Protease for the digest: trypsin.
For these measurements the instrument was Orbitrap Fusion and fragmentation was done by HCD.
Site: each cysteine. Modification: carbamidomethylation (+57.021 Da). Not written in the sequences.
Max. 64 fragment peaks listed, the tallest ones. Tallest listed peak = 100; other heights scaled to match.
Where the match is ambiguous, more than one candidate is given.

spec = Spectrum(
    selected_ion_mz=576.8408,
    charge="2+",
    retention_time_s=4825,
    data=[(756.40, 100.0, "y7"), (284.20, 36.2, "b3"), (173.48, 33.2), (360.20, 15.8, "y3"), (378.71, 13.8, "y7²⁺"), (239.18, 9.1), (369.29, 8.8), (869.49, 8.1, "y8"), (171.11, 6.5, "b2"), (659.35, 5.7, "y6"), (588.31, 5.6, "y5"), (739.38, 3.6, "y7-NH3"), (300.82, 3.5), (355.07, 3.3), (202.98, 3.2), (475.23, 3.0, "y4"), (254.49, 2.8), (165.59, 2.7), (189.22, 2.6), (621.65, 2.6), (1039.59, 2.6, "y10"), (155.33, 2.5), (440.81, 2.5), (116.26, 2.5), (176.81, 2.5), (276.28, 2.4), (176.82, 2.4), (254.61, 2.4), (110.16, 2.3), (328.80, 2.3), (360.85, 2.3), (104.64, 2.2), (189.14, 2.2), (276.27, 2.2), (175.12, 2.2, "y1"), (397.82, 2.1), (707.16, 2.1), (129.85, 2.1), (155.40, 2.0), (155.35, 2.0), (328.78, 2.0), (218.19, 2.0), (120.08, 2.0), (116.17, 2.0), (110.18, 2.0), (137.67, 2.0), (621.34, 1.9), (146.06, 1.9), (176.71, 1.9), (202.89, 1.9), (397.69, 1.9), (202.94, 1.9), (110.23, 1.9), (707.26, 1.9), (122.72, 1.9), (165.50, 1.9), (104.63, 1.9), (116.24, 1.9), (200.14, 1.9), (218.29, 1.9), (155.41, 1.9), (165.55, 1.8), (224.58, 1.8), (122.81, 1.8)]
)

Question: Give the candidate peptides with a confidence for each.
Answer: {"LGLLPALDGQR": 0.99}

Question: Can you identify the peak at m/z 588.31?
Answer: m/z 588.31 corresponds to y5, i.e. the last 5 residues (LDGQR), charge 1+.

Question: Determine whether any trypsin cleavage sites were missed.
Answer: No site was missed.